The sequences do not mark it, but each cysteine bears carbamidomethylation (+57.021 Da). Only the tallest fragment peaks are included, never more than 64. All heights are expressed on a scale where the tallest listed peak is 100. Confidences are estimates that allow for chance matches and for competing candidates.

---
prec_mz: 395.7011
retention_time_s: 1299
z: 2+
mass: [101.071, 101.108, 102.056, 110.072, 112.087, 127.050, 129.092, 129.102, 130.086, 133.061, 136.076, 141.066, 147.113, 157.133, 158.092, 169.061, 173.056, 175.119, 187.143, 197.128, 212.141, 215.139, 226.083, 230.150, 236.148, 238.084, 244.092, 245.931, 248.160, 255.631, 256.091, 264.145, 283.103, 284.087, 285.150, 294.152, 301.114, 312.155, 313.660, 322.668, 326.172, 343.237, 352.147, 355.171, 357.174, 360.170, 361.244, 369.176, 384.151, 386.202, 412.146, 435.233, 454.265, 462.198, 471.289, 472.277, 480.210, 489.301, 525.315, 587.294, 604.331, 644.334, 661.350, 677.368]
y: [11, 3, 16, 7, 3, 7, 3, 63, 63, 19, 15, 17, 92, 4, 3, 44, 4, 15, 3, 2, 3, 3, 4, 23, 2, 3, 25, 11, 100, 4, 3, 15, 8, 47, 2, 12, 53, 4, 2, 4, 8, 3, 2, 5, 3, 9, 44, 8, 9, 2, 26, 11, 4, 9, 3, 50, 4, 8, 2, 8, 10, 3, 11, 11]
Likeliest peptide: EGDQLTK (near certain)
PTMs: none
Mass error: +1.0 ppm
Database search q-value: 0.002
Taxon: Homo sapiens
Observed mass: 789.388 Da
Peak identities: y1 147.113, y2 248.160, y3 361.244, y4 489.301, y5 604.331, y6 661.350, y1-H2O 129.102, y1-NH3 130.086, y2-H2O 230.150, y3-H2O 343.237, y4-H2O 471.289, y4-NH3 472.277, y4-H2O++ 236.148, y5-NH3++ 294.152, y6-NH3++ 322.668, b2-H2O 169.061, b3-H2O 284.087, b4-H2O 412.146, a1 102.056, int. GD 173.056, int. LT-CO 187.143, int. LT-H2O 197.128, int. LT 215.139, int. DQ 244.092, int. GDQ 301.114, int. DQL 357.174, immonium Q 101.071, immonium K 101.108

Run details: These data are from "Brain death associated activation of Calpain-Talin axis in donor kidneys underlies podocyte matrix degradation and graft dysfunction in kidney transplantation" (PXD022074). The biological material was derived from Homo sapiens. Cleaved with trypsin. MS used: Q Exactive HF.